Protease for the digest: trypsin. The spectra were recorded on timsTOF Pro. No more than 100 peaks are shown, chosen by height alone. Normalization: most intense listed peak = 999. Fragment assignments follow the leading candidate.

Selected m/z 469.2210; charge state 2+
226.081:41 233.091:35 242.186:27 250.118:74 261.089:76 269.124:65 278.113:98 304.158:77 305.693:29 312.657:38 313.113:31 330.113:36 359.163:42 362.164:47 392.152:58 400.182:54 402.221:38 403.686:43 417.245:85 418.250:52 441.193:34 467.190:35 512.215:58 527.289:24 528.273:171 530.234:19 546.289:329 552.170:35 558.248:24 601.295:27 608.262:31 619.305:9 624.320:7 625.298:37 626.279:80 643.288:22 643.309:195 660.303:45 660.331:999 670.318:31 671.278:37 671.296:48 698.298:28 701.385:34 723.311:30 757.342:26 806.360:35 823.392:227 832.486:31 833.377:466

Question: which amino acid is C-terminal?
Residue: arginine (R).

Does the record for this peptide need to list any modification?
No reportable modification.

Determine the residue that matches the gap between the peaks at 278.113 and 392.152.
Subtraction gives 114.039, which matches the residue mass of asparagine (N) (114.043).

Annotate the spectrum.
a2 250.118
b2-NH3 261.089
b2 278.113
y2 304.158
b3 392.152
y6-NH3^2+ 403.686
y3 417.245
y4-H2O 528.273
y4 546.289
y5-NH3 643.309
y5 660.331
y6-NH3 806.360
y6 823.392

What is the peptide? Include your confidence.
NYNEIER [99%]

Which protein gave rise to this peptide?
Outer membrane protein, cobalt-zinc-cadmium efflux system (SAMN05444388_11472, A0A1M5UNJ6), residues 124 to 130.

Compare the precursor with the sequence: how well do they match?
We calculate m/z 469.2223, so the error is -2.8 ppm.